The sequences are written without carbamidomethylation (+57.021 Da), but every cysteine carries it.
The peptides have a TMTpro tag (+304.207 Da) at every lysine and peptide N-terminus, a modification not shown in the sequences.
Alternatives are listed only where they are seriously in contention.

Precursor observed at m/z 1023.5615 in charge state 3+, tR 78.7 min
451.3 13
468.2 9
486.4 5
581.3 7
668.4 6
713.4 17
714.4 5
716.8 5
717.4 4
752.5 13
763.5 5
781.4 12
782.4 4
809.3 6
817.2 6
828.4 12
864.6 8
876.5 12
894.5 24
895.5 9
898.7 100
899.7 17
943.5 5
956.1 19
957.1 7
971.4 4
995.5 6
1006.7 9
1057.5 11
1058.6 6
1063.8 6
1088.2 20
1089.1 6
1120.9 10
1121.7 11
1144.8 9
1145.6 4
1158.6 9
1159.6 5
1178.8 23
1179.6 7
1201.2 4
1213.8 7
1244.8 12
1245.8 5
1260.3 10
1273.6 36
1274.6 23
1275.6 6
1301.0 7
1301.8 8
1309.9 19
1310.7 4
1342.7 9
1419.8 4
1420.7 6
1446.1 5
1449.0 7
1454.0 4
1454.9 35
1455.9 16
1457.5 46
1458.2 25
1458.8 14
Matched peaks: 451.3 -> y1 +K, 713.4 -> y3 +YV, 828.4 -> y4 +D, 943.5 -> y5 +D, 752.5 -> y8(2+) +AGK, 898.7 -> y10(2+) +YE, 956.1 -> y11(2+) +N(deam), 1006.7 -> y12(2+) +T, 1088.2 -> y13(2+) +Y, 1144.8 -> y14(2+) +I, 1201.2 -> y15(2+) +L, 1244.8 -> y16(2+) +S, 468.2 -> b1 +Y, 581.3 -> b2 +I, 668.4 -> b3 +S, 781.4 -> b4 +L, 894.5 -> b5 +I, 1057.5 -> b6 +Y, 1158.6 -> b7 +T, 1273.6 -> b8 +N(deam), 1063.8 -> b13(2+), 1120.9 -> b14(2+) +D, 1178.8 -> b15(2+) +D, 1260.3 -> b16(2+) +Y, 1309.9 -> b17(2+) +V, 876.5 -> b5-18, 714.4 -> y3 13C, 782.4 -> b4 13C, 895.5 -> b5 13C, 1058.6 -> b6 13C, 1159.6 -> b7 13C, 1274.6 -> b8 13C
Best hit: YISLIYTN(deam)YEAGKDDYVK
Estimated probability: 99%
Formula: C124[13C]21H221N23[15N]6O42
Mass error: +1.7 ppm
Cleavages seen: 14 of 17
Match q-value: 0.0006
Neutral mass: 3067.663 Da
Order not fixed by the main ion series: Y9-E10, A11-K13

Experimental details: Sample origin: Homo sapiens. Experimental condition: material: retina (macular punch inferior to fovea); mixed in multiplex: post-mortem interval 12 h and 18 h, 7 donors; fraction: high pH fraction 31% acetonitrile. Proteolytic enzyme: trypsin. Measured on Orbitrap Eclipse (CID). MS2 resolution: low (0.5 m/z tolerance).